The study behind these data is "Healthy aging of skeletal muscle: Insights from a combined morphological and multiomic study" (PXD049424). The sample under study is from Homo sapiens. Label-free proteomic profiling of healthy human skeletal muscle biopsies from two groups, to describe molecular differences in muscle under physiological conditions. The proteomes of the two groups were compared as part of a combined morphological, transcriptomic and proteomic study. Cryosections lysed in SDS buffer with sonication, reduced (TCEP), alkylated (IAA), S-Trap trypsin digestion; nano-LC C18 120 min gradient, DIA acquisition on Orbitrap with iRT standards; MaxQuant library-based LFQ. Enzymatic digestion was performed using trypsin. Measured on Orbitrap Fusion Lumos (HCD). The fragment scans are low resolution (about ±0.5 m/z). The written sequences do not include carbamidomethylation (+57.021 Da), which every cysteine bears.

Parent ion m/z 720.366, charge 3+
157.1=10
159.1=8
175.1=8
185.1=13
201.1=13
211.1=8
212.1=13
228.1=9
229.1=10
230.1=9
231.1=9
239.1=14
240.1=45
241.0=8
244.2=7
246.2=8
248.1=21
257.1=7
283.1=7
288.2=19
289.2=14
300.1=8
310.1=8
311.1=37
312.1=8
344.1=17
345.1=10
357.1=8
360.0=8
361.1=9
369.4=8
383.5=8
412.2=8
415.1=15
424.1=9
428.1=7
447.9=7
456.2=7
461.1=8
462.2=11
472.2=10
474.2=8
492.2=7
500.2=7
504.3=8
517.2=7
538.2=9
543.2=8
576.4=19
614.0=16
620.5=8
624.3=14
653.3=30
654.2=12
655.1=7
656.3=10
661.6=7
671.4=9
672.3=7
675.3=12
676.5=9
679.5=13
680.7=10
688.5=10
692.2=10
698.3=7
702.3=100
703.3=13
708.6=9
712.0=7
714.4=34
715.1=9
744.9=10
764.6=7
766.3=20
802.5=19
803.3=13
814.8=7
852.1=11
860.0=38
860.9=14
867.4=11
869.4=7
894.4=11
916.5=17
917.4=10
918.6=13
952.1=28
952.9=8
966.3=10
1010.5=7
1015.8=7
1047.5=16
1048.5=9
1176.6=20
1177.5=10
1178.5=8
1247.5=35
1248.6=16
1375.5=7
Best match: QQALDDLQAEEDKVNTLTK (very strong)
Modifications: none | Theoretical neutral mass: 2158.0754 Da | Intensity explained: 45% | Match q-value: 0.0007 | Protein match: Myosin-7 (MYH7, P12883) | Observed mass: 2158.076 Da | Termini: one end was not made by the enzyme | Residues whose order the peaks leave open: D12-K13, T18-K19
Marked peaks:
240.1,b2-NH3
860.0,y15^2
311.1,b3-NH3
1247.5,y11
714.4,p-H2O^3
653.3,b6-H2O
952.1,y17^2
248.1,y2
766.3,b7-H2O
1176.6,y10
802.5,y14^2
576.4,y5
916.5,y16^2
1248.6,y11 isotope
1047.5,y9
239.1,b2-H2O
624.3,y11^2
918.6,y8
675.3,y6
894.4,b8-H2O
462.2,y4
229.1,a2
1177.5,y10 isotope
744.9,y13^2
688.5,y12^2
538.2,b5-H2O
231.1,y2-NH3
361.1,y3
1048.5,y9 isotope
310.1,b3-H2O
300.1,a3
257.1,b2
1375.5,y12
492.2,b9^2